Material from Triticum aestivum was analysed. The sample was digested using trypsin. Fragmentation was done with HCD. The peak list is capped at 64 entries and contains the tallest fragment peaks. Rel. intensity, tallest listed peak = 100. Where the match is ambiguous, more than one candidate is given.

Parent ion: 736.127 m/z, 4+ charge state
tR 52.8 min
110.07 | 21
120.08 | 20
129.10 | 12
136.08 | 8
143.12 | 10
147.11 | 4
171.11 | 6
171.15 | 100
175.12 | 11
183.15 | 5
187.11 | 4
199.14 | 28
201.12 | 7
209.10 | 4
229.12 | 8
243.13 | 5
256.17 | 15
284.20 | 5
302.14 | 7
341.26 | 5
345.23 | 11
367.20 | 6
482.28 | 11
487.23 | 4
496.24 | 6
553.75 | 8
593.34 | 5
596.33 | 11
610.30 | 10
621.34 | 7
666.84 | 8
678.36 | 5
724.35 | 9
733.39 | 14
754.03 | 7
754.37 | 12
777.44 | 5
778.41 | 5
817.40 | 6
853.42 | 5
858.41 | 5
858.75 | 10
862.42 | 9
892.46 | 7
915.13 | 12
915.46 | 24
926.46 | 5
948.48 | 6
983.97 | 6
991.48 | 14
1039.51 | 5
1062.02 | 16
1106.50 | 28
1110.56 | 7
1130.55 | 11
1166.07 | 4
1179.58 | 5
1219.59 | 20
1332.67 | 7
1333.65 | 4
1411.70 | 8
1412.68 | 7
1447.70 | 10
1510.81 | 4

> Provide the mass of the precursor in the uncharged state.
2940.479 Da; that is (m/z − 1.00728) times 4.

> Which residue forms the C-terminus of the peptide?
Residue: arginine (R).

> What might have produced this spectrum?
  VVGILEAHGVDFASVDILDEEHNHGLR, 0.99

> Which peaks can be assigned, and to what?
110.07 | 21 [immonium H]
120.08 | 20 [immonium F]
129.10 | 12 [?]
136.08 | 8 [?]
143.12 | 10 [int(GI-CO)]
147.11 | 4 [?]
171.11 | 6 [int(GI)]
171.15 | 100 [a2]
175.12 | 11 [y1]
183.15 | 5 [?]
187.11 | 4 [int(SV)]
199.14 | 28 [b2]
201.12 | 7 [int(DI-CO)]
209.10 | 4 [int(AH)]
229.12 | 8 [int(DI)]
243.13 | 5 [int(LE)]
256.17 | 15 [b3]
284.20 | 5 [int(GIL)]
302.14 | 7 [int(SVD)]
341.26 | 5 [?]
345.23 | 11 [y3]
367.20 | 6 [y6 2+]
482.28 | 11 [y4]
487.23 | 4 [y8-H2O 2+]
496.24 | 6 [y8 2+]
553.75 | 8 [y9 2+]
593.34 | 5 [?]
596.33 | 11 [y5]
610.30 | 10 [y10 2+]
621.34 | 7 [?]
666.84 | 8 [y11 2+]
678.36 | 5 [?]
724.35 | 9 [y12 2+]
733.39 | 14 [y6]
754.03 | 7 [y20 3+]
754.37 | 12 [y20 3+ isotope]
777.44 | 5 [?]
778.41 | 5 [?]
817.40 | 6 [y14 2+]
853.42 | 5 [?]
858.41 | 5 [y23 3+]
858.75 | 10 [y23 3+ isotope]
862.42 | 9 [y7]
892.46 | 7 [?]
915.13 | 12 [y25 3+]
915.46 | 24 [y25 3+ isotope]
926.46 | 5 [y16 2+]
948.48 | 6 [?]
983.97 | 6 [y17 2+]
991.48 | 14 [y8]
1039.51 | 5 [?]
1062.02 | 16 [y19 2+]
1106.50 | 28 [y9]
1110.56 | 7 [?]
1130.55 | 11 [y20 2+]
1166.07 | 4 [y21 2+]
1179.58 | 5 [?]
1219.59 | 20 [y10]
1332.67 | 7 [y11]
1333.65 | 4 [?]
1411.70 | 8 [?]
1412.68 | 7 [?]
1447.70 | 10 [y12]
1510.81 | 4 [?]

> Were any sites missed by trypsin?
Zero.

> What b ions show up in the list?
b2 and b3.

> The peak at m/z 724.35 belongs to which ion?
Assignment for m/z 724.35: y12 2+, i.e. the last 12 residues (DILDEEHNHGLR), charge 2+.

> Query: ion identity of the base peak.
For m/z 171.15, the assignment is a2: the first 2 residues (VV), charge 1+, minus CO.